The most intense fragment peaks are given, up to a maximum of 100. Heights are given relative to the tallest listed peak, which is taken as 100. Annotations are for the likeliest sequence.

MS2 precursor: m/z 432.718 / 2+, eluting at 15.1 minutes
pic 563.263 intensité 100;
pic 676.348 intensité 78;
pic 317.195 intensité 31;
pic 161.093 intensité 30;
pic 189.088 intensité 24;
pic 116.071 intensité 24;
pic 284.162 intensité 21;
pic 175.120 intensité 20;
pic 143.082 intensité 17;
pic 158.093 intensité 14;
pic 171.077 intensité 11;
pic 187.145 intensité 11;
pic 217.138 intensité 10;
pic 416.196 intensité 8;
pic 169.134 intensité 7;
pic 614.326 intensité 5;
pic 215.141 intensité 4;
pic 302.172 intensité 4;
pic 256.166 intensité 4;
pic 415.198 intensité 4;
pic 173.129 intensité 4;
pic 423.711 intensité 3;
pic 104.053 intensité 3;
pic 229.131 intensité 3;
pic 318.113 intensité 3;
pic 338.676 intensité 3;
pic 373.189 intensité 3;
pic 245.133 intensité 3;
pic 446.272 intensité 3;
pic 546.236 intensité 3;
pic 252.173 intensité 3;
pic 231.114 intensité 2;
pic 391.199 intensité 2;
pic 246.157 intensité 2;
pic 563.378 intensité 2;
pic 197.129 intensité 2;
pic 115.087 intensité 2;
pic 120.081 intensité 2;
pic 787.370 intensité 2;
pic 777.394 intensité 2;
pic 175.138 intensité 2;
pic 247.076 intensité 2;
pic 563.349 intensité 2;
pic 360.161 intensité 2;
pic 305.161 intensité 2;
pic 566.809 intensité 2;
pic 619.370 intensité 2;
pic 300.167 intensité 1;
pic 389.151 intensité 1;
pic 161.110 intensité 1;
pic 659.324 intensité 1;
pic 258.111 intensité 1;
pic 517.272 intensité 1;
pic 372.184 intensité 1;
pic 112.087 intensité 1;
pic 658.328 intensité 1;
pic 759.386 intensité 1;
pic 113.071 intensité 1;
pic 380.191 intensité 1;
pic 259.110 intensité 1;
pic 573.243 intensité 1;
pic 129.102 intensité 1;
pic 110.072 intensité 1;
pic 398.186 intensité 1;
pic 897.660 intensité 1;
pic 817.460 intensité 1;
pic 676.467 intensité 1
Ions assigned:
175.120 y1
246.157 y2
317.195 y3
563.263 y5
676.348 y6
338.676 y6 2+
777.394 y7
189.088 b2
302.172 b3
158.093 y1-NH3
229.131 y2-NH3
300.167 y3-NH3
546.236 y5-NH3
659.324 y6-NH3
759.386 y7-H2O
171.077 b2-H2O
284.162 b3-H2O
161.093 a2
423.711 p-H2O 2+
115.087 int. AA-CO
143.082 int. AA
187.145 int. TL-CO
197.129 int. TL-H2O
215.141 int. TL
217.138 int. LM-CO
245.133 int. LM
247.076 int. MD
258.111 int. DAA
318.113 int. MDA
360.161 int. LMD
389.151 int. MDAA
104.053 immonium M
112.087 immonium R-NH3
Peptide matches:
1) STLMDAAR	85%
2) STIMDAAR	15%
These differ only by I and L, which have the same mass.
Modified residues: none | Formula: C34H61N11O13S | Theoretical neutral mass: 863.4171 Da | Intensity explained: 81% | Backbone bonds with an ion: 6 of 7 | Protein's organism: Methanococcus maripaludis | Measured neutral mass: 863.421 Da | Residues the ladder does not order: M4-D5

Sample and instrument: The study's record names Nitratidesulfovibrio vulgaris str. Hildenborough and Methanococcus maripaludis S2. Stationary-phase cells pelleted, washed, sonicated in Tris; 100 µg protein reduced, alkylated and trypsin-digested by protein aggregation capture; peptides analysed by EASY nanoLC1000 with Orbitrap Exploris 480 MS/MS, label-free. Conditions of this sample: material: whole cells; medium: CCMA medium, anaerobic, 37 °C; time: stationary phase. The peptides come from proteins digested with trypsin. The peptide ions were fragmented by HCD; the mass spectrometer was Orbitrap Exploris 480.